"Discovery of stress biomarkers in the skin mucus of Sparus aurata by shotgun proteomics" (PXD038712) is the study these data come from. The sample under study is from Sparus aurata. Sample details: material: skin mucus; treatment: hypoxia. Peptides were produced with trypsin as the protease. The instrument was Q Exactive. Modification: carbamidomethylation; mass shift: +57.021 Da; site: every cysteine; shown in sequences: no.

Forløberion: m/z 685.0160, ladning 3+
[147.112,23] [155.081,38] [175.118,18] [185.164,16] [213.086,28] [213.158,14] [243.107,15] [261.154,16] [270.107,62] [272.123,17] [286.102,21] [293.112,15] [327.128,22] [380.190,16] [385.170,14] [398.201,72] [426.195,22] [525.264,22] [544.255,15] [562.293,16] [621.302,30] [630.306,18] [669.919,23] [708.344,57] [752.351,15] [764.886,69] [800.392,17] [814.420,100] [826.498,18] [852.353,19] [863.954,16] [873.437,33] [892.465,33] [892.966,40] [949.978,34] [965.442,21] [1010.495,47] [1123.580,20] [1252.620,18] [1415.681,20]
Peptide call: GPDGVVLYELHSRPEQEK
Probability correct: 0.99
Formula: C90H141N25O30; Error: -0.7 ppm; Intensity explained: 79%; Cleavages seen: 12 of 17; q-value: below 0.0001; Protein match: Dynactin 2 (p50) (DCTN2, A0A671Y654); Protein positions: 234-251; Species: Sparus aurata; Residues whose order the peaks leave open: G1-P2, S12-R13, P14-E17
Marked peaks:
814.420  y13^2
398.201  a5
764.886  y12^2
270.107  b3
708.344  y11^2
1010.495  y8
892.966  y15^2 iso1
155.081  b2
949.978  y16^2
892.465  y15^2
873.437  y7
213.086  int(PD)
147.112  y1
525.264  b6
327.128  b4
426.195  b5
1415.681  y11
1123.580  y9
630.306  y5
1252.620  y10
272.123  int(DGV)
380.190  int(ELH)
562.293  y9^2
185.164  int(VL-CO)
863.954  y14^2
293.112  int(YE)
213.158  int(VL)